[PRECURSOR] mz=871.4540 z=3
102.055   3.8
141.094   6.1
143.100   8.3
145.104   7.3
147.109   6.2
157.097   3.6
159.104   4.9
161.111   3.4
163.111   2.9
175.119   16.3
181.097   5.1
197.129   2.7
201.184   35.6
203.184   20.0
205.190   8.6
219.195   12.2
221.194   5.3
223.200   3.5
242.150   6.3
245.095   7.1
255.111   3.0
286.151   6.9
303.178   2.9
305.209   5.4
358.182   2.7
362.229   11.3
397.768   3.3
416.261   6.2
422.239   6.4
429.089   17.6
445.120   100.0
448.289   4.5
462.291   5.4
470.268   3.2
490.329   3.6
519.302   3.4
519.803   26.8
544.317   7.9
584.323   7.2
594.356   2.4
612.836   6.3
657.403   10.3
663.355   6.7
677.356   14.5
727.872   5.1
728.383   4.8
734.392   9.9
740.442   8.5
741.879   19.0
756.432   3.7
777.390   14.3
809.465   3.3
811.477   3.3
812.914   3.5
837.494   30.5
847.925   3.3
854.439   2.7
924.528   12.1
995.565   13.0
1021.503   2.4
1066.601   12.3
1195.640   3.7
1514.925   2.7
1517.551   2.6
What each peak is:
175.119: y1 +R
303.178: y2 +Q
416.261: y3 +I
544.317: y4 +Q
657.403: y5 +L
362.229: b1 +[iTRAQ8plex]-G
397.768: b2²⁺ +K[iTRAQ8plex]
462.291: b3²⁺ +E
519.803: b4²⁺ +D
584.323: b5²⁺ +E
612.836: b6²⁺ +G
677.356: b7²⁺ +E
741.879: b8²⁺ +E
777.390: b9²⁺ +A
812.914: b10²⁺ +A
286.151: y2-NH3
740.442: y6-CH4SO
837.494: y7-CH4SO
924.528: y8-CH4SO
995.565: y9-CH4SO
1066.601: y10-CH4SO
1195.640: y11-CH4SO
847.925: b11-NH3²⁺
358.182: int PM[Oxidation]L
102.055: immonium E
305.209: intact tag
Proposed sequence: [iTRAQ8plex]-GK[iTRAQ8plex]EDEGEEAASPM[Oxidation]LQIQR - secure
Modifications: an iTRAQ 8-plex tag on the N-terminus, an iTRAQ 8-plex tag on K2 and oxidation on M13; Formula: C95[13C]14H182N30[15N]2O39S; Precursor error: +1.1 ppm; Share of listed intensity explained: 43%; Cleavages seen: 15 of 17; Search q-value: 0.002; Measured neutral mass: 2611.340 Da; Residues whose order the peaks leave open: S11-M13

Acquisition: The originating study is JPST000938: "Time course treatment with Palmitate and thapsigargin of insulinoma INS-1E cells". The sample material stems from Rattus rattus. Sample details: material: INS-1E insulinoma cells; strain: INS-1E. Digestion protease: trypsin. Instrument and fragmentation method: LTQ Orbitrap Velos, HCD.